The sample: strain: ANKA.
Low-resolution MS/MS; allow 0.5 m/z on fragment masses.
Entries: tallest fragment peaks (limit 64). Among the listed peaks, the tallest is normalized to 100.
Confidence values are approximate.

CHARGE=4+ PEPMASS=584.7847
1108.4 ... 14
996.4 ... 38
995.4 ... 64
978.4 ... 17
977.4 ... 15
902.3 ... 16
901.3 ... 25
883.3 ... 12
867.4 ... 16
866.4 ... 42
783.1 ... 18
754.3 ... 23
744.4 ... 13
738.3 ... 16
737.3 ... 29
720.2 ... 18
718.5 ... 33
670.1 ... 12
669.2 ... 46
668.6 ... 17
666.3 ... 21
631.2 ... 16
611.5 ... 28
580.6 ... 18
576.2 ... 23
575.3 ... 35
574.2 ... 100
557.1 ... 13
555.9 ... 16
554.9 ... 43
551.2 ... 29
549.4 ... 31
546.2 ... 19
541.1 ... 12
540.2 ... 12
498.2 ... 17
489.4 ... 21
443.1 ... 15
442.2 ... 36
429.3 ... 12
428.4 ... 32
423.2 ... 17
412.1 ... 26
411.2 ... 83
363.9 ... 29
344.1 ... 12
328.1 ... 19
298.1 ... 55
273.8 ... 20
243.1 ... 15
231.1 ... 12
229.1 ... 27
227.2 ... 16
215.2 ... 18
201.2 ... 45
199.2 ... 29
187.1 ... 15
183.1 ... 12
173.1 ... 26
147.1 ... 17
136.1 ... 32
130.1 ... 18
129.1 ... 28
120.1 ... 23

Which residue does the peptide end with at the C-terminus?
Lysine, written K.

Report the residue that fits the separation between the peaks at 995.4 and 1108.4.
The two peaks differ by 113.0; this matches leucine or isoleucine (L/I), residue mass 113.1.

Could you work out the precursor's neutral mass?
By the relation M = (m/z − 1.00728) × 4, M is 2335.110 Da.

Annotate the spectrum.
immonium F: 120.1
immonium Y: 136.1
y1: 147.1
b2: 298.1
b3: 411.2
b3 isotope: 412.1
y3: 423.2
y8++: 498.2
b9-H2O++: 549.4
y4: 551.2
y9++: 554.9
b4: 574.2
b4 isotope: 575.3
y10++: 611.5
y5: 666.3
y11++: 669.2
y12++: 718.5
y6: 737.3
y6 isotope: 738.3
b6-H2O: 754.3
y13++: 783.1
y7: 866.4
y7 isotope: 867.4
b7-H2O: 883.3
b7: 901.3
b7 isotope: 902.3
y8-H2O: 977.4
y8-NH3: 978.4
y8: 995.4
y8 isotope: 996.4
y9: 1108.4

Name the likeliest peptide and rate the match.
C(+57.02)HIYPTEVDLIEEADKFEK [99%]

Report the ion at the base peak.
Peak m/z 574.2 -> b4: the first 4 residues (CHIY), charge 1+.

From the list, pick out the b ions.
b2, b3, b4 and b7.

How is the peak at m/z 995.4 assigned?
The peak at m/z 995.4 is y8: the last 8 residues (EEADKFEK), charge 1+.

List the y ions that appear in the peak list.
y1, y3, y4, y5, y6, y7, y8, y9, y10, y11, y12 and y13.